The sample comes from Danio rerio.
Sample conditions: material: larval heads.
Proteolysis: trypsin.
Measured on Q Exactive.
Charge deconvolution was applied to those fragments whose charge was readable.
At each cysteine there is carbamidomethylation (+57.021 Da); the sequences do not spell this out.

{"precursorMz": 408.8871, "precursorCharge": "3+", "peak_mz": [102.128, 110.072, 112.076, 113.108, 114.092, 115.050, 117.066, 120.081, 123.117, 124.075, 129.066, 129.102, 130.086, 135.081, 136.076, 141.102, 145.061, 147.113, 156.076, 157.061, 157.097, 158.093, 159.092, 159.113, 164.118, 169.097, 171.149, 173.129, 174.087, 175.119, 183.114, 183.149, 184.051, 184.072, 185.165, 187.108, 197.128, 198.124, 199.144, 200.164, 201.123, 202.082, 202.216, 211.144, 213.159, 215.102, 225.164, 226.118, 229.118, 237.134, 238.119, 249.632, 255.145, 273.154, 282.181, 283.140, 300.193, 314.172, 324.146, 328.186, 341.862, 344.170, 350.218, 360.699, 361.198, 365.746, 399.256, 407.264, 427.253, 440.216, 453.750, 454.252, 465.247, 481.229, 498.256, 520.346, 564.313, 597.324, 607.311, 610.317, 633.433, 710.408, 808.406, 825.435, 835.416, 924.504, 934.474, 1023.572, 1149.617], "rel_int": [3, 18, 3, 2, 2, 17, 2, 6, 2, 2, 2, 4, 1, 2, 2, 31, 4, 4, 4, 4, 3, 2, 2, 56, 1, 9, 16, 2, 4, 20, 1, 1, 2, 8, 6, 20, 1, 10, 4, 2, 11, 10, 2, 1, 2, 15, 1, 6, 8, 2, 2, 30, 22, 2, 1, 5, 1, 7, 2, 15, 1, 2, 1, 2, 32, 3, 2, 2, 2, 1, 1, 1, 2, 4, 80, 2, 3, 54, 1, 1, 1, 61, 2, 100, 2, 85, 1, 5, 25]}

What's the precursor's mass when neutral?
1223.639 Da, obtained as 3 × (m/z − 1.00728).

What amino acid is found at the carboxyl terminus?
R, arginine.

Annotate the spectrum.
immonium H: 110.072
b2: 115.050
int(GS-CO): 117.066
int(GS): 145.061
y1-NH3: 158.093
immonium W: 159.092
int(SV-CO): 159.113
int(SV-H2O): 169.097
int(VV-CO): 171.149
a3: 174.087
y1: 175.119
b3-H2O: 184.072
int(LV-CO): 185.165
int(SV): 187.108
int(VV): 199.144
int(DL-CO): 201.123
b3: 202.082
int(LV): 213.159
int(VD): 215.102
int(DL): 229.118
int(VH): 237.134
y3 2+: 249.632
b4-H2O: 283.140
int(VVD): 314.172
int(HW): 324.146
int(VDL): 328.186
y8 3+: 341.862
y2-NH3: 344.170
int(LVH): 350.218
y2: 361.198
int(VVDL): 427.253
y7-H2O 2+: 453.750
y7-H2O 2+ 13C: 454.252
int(DLVH): 465.247
y3-NH3: 481.229
y3: 498.256
y4: 597.324
b7-H2O: 610.317
y5: 710.408
y6-NH3: 808.406
y6: 825.435
y7: 924.504
y8: 1023.572
y10-H2O: 1149.617

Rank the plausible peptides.
GGSVVDLVHWR 0.99